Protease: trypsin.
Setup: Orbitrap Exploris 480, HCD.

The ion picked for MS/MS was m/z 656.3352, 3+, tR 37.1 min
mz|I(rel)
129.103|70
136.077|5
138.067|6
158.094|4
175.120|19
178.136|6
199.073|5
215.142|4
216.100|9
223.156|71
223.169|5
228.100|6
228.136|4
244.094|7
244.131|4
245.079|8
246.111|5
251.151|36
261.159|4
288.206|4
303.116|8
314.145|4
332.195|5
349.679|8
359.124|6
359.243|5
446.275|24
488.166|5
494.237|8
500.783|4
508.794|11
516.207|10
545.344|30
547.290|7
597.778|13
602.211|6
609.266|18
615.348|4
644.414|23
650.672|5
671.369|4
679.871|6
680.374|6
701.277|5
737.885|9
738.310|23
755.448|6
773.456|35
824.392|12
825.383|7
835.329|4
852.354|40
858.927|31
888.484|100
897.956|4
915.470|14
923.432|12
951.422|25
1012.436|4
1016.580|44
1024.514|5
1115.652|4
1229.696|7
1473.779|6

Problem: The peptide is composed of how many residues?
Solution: Residue count: 17.

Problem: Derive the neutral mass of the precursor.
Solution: 1965.984 Da, where the mass equals 3 times (m/z − 1.00728).

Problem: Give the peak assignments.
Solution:
175.120 y1
288.206 y2
359.243 y3
446.275 y4
545.344 y5
644.414 y6
773.456 y7
888.484 y8
1016.580 y9
508.794 y9^2
1115.652 y10
1229.696 y11
615.348 y11^2
679.871 y12^2
858.927 y15^2
915.470 y16^2
251.151 b2
494.237 b4
609.266 b5
738.310 b6
852.354 b7
951.422 b8
597.778 b10^2
158.094 y1-NH3
755.448 y7-H2O
835.329 b7-NH3
223.156 a2
923.432 a8
216.100 internal NE-CO
228.136 internal IN
244.094 internal NE
244.131 internal KD
245.079 internal ED
359.124 internal NED
488.166 internal NEDE
680.374 y12^2+i

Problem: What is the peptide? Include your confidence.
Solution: HINEDENVKDEVVSAIR
Confidence in the match: 99%
Other contenders: -